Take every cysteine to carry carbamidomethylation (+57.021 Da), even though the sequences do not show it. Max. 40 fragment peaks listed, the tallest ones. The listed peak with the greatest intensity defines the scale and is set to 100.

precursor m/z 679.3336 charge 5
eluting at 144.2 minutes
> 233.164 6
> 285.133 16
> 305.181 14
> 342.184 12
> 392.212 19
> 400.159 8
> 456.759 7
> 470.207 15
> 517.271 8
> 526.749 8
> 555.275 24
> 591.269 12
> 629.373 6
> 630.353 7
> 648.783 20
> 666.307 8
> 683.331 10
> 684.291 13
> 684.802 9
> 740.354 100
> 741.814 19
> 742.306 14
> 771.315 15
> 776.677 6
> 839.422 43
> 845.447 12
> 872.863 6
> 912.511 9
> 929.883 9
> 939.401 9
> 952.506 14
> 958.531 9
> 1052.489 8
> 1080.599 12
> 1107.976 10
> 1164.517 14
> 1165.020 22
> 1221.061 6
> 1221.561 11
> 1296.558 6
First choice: FHDFHSPALEDADFDNKPMLLLVGQYSTGK
Estimated confidence: confident
Modified residues: none; Elemental formula: C154H226N38O47S; Error: +3.9 ppm; From protein: EH domain-containing protein 1 (EHD1, A0A671WGY5); Location: 37-66; Protein's organism: Sparus aurata; Neutral mass: 3391.632 Da; Order not shown by the fragments: F1-H2, F4-H5, P7-A8, A12-D13, F14-D15, K17-M19, T28-K30
Ions assigned:
285.13	b2
305.18	y3
342.18	PML internal
392.21	y4
400.16	b3
470.21	b8²⁺
526.75	b9²⁺
555.28	y5
591.27	b10²⁺
648.78	b11²⁺
666.31	y6-NH3
683.33	y6
684.29	b5
740.35	y7
741.81	b13²⁺
771.32	b6
776.68	b20³⁺
839.42	y8
872.86	b15²⁺
929.88	b16²⁺
939.40	b8
952.51	y9
1052.49	b9
1107.98	b19²⁺
1164.52	b20²⁺
1165.02	b20²⁺ 13C
1221.06	b21²⁺
1221.56	b21²⁺ 13C
1296.56	b11

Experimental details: Sample source (organism): Sparus aurata. The sample: material: skin mucus; treatment: hypoxia. The protein sample was treated with trypsin for digestion. Instrument | Q Exactive.